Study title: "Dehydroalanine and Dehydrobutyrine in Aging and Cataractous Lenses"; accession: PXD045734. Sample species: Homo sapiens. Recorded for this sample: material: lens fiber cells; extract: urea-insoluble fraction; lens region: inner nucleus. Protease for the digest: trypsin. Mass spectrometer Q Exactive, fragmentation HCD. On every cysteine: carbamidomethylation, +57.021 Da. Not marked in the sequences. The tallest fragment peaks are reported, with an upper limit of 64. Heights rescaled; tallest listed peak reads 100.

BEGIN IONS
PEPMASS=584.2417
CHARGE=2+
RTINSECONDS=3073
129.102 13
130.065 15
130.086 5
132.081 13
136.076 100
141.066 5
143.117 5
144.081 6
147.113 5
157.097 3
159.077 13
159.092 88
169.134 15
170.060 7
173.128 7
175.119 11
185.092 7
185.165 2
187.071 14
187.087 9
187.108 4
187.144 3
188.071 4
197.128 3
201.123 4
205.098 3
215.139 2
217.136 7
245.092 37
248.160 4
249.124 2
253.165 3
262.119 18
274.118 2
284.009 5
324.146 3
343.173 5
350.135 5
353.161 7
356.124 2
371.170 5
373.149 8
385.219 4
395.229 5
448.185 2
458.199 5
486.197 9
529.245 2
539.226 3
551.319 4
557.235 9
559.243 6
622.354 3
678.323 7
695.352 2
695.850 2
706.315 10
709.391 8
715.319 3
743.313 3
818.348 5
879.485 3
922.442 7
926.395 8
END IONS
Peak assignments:
136.076  Imm-Y
159.092  Imm-W
262.119  y2
187.071  b2
159.077  a2
557.235  internal PSWDA
486.197  internal PSWD
373.149  internal WDA
353.161  internal PSW-H2O
185.092  internal PS
371.170  internal PSW
350.135  b3
818.348  y7
743.313  internal PSWDAW
157.097  internal PS-CO
448.185  y4
274.118  internal SW
Interpretation: GEYPSWDAWG
How sure: 40%